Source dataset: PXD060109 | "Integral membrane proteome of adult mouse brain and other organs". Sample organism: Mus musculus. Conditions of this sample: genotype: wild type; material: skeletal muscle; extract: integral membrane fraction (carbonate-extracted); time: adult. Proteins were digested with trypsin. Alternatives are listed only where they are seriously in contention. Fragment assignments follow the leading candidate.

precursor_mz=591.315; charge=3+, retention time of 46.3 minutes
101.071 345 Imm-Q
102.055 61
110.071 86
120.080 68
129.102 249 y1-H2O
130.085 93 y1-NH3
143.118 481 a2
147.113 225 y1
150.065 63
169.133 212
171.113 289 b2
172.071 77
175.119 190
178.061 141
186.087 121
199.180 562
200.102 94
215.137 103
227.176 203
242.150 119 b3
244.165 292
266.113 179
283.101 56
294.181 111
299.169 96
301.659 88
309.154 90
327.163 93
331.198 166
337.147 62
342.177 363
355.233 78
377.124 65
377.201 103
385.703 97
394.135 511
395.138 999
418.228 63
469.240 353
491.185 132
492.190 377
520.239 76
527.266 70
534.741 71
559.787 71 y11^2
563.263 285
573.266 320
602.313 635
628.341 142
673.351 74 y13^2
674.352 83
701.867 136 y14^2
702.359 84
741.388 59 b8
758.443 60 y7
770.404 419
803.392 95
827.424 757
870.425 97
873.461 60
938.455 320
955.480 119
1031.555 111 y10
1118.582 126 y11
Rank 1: AVAQGNLSSADVQAAKNK
Confidence in the match: 0.90
Calculated mass: 1770.9224 Da | Matched intensity: 20% | Cleavages seen: 8 of 17 | Protein match: Cytochrome b-c1 complex subunit 2, mitochondrial (Uqcrc2, Q9DB77) | Organism: Mus musculus | Neutral mass: 1770.923 Da | Order taken from the database: A1-V2, N6-L7, S9-D11, V12-N17
Likely interfering peptide: LLQGPAPSSPSK (2+), giving b2 227.176, y3 331.198, b3 355.233, y4 418.228, y6 602.313, y8 770.404, y9 827.424, y10 955.480